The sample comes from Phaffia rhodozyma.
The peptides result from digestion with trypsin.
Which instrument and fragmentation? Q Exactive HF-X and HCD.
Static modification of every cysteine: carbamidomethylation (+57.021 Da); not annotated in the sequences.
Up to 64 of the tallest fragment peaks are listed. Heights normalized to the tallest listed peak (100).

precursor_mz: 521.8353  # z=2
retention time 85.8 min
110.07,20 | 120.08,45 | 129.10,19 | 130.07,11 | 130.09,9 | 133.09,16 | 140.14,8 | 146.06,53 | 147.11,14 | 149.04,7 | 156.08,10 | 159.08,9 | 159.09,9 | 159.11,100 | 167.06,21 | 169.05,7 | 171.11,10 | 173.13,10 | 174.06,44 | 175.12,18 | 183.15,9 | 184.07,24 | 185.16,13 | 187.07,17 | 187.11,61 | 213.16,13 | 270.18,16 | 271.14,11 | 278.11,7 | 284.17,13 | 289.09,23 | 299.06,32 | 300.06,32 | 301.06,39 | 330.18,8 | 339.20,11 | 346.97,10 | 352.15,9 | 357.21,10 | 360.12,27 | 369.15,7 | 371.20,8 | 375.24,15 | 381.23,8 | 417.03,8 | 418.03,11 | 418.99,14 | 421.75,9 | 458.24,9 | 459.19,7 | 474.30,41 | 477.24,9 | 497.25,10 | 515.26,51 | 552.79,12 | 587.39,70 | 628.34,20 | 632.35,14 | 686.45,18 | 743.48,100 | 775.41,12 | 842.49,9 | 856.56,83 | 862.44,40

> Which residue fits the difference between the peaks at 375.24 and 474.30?
The spacing of 99.06 matches valine (V), whose residue mass is 99.07.

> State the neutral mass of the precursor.
Mass (neutral) 1041.656 Da, computed as (m/z − 1.00728) × 2.

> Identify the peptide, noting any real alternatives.
SVLGVLVLSR
Chance of being right: 0.99
Lower-ranked matches: none found

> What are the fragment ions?
| m/z | ion |
|---|---|
| 159.11 | a2 |
| 743.48 | y7 |
| 856.56 | y8 |
| 587.39 | y5 |
| 187.11 | b2 |
| 474.30 | y4 |
| 175.12 | y1 |
| 686.45 | y6 |
| 270.18 | int. VLG |
| 375.24 | y3 |
| 339.20 | b4-H2O |
| 357.21 | b4 |

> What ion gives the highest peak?
The signal at m/z 159.11 is annotated a2: the first 2 residues (SV), charge 1+, minus CO.

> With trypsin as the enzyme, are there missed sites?
No site was missed.

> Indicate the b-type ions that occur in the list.
b2 and b4.

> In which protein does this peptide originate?
Roadblock/LAMTOR2 domain-containing protein (A0A0F7SGT6), residues 54 to 63.